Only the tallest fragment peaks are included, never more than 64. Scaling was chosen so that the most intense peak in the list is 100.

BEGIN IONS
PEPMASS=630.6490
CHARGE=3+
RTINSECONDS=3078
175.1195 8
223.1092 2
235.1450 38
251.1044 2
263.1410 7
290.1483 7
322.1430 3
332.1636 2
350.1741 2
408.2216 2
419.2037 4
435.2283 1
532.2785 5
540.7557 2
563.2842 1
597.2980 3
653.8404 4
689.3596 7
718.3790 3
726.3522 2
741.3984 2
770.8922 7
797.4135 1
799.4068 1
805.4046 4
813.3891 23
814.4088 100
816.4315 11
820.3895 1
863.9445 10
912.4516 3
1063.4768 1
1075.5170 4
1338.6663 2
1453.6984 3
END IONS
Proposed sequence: YVSYALLAGDPSVLEDR plus a sodium ion in place of a proton (+21.982 Da), site not determined, probability 0.90
Assignments: 175.1195 = y1, 290.1483 = y2, 532.2785 = y4, 718.3790 = y6, 408.2216 = y7²⁺, 540.7557 = y10²⁺, 597.2980 = y11²⁺, 653.8404 = y12²⁺, 689.3596 = y13²⁺, 770.8922 = y14²⁺, 814.4088 = y15²⁺, 863.9445 = y16²⁺, 263.1410 = b2, 350.1741 = b3, 1075.5170 = b10, 1063.4768 = y10-NH3, 805.4046 = y15-H2O²⁺, 332.1636 = b3-H2O, 235.1450 = a2, 223.1092 = internal SY-CO, 251.1044 = internal SY, 322.1430 = internal SYA, 435.2283 = internal SYAL

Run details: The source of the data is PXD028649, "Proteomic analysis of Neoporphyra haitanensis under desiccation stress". Species of origin: Pyropia haitanensis. The sample: material: thalli; treatment: hydrated (control). Digest: trypsin. Spectra were acquired by HCD fragmentation; the instrument was Orbitrap Fusion Lumos.